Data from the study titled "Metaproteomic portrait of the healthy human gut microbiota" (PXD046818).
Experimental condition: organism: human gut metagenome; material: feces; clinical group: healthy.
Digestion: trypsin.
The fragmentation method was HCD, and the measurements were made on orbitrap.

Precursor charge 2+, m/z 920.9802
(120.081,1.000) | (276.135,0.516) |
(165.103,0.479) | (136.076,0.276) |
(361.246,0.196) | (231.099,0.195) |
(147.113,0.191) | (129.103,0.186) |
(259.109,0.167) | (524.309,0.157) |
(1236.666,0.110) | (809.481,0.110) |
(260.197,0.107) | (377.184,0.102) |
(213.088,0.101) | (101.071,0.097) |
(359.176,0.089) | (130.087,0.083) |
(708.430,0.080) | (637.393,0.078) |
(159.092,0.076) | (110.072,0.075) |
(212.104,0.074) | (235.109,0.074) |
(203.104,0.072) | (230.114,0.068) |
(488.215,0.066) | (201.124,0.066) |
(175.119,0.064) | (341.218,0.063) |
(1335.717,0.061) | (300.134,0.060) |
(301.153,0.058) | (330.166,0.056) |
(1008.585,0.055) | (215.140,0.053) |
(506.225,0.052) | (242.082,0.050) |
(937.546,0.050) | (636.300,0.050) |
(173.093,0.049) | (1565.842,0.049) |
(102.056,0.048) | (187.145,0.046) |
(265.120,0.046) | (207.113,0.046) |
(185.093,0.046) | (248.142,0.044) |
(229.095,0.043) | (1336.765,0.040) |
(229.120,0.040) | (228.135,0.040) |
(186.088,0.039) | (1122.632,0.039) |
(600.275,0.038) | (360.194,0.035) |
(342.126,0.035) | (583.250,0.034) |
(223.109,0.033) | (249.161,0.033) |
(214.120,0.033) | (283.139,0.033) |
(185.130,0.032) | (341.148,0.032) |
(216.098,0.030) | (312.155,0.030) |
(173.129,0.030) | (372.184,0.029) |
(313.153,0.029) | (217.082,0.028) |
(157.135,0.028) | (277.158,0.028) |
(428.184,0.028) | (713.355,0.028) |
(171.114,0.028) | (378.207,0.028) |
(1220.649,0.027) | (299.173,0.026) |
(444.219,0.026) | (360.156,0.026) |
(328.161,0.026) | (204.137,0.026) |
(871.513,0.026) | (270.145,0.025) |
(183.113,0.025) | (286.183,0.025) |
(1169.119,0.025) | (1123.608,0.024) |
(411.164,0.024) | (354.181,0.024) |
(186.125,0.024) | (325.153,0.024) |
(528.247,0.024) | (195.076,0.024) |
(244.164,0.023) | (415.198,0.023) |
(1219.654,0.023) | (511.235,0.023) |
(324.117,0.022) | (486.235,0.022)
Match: FQTEVNNAQTALYTLK [99%]
Mods: none
Formula: C82H129N21O27
Calculated mass: 1839.9367 Da
Precursor mass error: +5.0 ppm
Explained intensity: 72%
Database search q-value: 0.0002
Measured neutral mass: 1839.946 Da
Fragment assignments:
101.071 imm Q
102.056 imm E
120.081 imm F
129.103 y1-H2O
130.087 y1-NH3
136.076 imm Y
147.113 y1
157.135 int. AL-CO
173.093 int. TA
185.130 int. AL
186.088 int. NA
186.125 int. VN-CO
187.145 int. TL-CO
201.124 int. EV-CO
203.104 int. TE-CO
212.104 int. QT-H2O
213.088 int. TE-H2O
214.120 int. VN
215.140 int. TL
229.095 int. NN
229.120 int. EV
230.114 int. QT
231.099 int. TE
248.142 a2
249.161 int. LY-CO
259.109 b2-NH3
260.197 y2
265.120 int. YT
276.135 b2
277.158 int. LY
283.139 int. AQT-H2O
300.134 int. NNA
301.153 int. AQT
312.155 int. TEV-H2O
328.161 int. VNN
330.166 int. TEV
359.176 b3-H2O
360.156 b3-NH3
361.246 y3
377.184 b3
415.198 int. NAQT
488.215 b4-H2O
506.225 b4
524.309 y4
637.393 y5
708.430 y6
809.481 y7
937.546 y8
1008.585 y9
1122.632 y10
1236.666 y11
1335.717 y12
1565.842 y14